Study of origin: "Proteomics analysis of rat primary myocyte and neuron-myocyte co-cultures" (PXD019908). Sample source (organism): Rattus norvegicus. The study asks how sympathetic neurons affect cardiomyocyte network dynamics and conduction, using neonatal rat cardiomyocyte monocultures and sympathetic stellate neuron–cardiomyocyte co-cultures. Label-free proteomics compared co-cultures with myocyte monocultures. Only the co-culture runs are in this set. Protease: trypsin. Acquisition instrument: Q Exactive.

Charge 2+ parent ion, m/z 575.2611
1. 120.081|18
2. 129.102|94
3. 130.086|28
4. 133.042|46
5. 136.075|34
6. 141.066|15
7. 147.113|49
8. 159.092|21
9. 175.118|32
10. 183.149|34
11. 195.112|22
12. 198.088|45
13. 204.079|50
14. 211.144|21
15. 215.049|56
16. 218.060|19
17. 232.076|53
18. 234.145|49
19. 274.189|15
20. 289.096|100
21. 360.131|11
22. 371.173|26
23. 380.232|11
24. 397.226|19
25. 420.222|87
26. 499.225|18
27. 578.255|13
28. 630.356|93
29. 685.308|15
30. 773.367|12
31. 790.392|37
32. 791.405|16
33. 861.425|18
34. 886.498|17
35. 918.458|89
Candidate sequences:
  AC[Carbamidomethyl]GAC[Carbamidomethyl]PIWSK (99%)
Mods: carbamidomethylation on C2 and carbamidomethylation on C5; Formula: C49H76N14O14S2; Calculated monoisotopic mass: 1148.5107 Da; Precursor error: -2.6 ppm; Bonds covered: 7 of 9; Protein match: Complement component C7 (C7, A0ABK0M8W6); Residues: 753-762; Stretches of unproven order: A1-C2, P6-I7
Peak labels:
129.102  y1-18
130.086  y1-17
133.042  imm C(cam)
147.113  y1
159.092  imm W
183.149  int(PI-28)
204.079  a2
211.144  int(PI)
218.060  int(C[Carbamidomethyl]G)
232.076  b2
234.145  y2
289.096  b3
360.131  b4
371.173  int(C[Carbamidomethyl]PI)
397.226  int(PIW)
420.222  y3
630.356  y5
773.367  y6-17
790.392  y6
861.425  y7
918.458  y8